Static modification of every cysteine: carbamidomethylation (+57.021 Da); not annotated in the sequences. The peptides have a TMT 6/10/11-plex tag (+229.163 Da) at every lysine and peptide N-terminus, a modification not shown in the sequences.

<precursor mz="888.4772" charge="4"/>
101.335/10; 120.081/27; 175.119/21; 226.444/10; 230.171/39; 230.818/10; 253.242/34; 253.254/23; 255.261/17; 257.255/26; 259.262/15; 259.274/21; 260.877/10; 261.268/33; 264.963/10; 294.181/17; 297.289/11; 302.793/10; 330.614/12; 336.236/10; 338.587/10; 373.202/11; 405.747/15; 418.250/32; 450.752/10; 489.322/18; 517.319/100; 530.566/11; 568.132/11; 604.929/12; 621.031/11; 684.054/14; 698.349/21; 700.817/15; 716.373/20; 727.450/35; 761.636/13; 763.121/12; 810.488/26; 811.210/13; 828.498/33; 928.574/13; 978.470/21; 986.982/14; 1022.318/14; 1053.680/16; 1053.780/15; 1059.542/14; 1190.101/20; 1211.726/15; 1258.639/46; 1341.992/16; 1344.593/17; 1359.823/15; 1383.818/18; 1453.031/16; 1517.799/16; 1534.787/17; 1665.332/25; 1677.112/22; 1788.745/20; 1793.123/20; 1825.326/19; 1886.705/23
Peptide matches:
#1 STVPLTVFLEDKNEFDPTFTLSTYTAR | 90%
Mods: only the fixed ones
Molecular formula: C157[13C]8H254N34[15N]2O50
Calculated mass: 3549.8649 Da
Intensity explained: 32%
Bonds covered: 7 of 26
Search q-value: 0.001
Order not fixed by the main ion series: S1-T2, P4-L5, V7-T18, F19-L21, S22-A26
Fragment matches:
| m/z | ion |
|---|---|
| 120.08 | imm F |
| 175.12 | y1 |
| 230.17 | whole tag |
| 418.25 | b2 |
| 489.32 | a3 |
| 517.32 | b3 |
| 698.35 | y6 |
| 716.37 | int. EDKN |
| 727.45 | b5 |
| 810.49 | b6-H2O |
| 828.50 | b6 |
| 1059.54 | y9 |
| 1517.80 | y24++ |

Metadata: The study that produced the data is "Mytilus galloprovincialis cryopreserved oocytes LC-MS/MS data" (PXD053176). Organism(s): Mytilus galloprovincialis. Sample details: material: oocytes; multiplexed conditions: seawater control, DMSO 1.5 M, ethylene glycol 1.5 M, each cryoprotectant with flash freezing or monitored slow freezing; fraction: 6. The peptides result from digestion with trypsin. The measurements were made on LTQ Orbitrap Elite.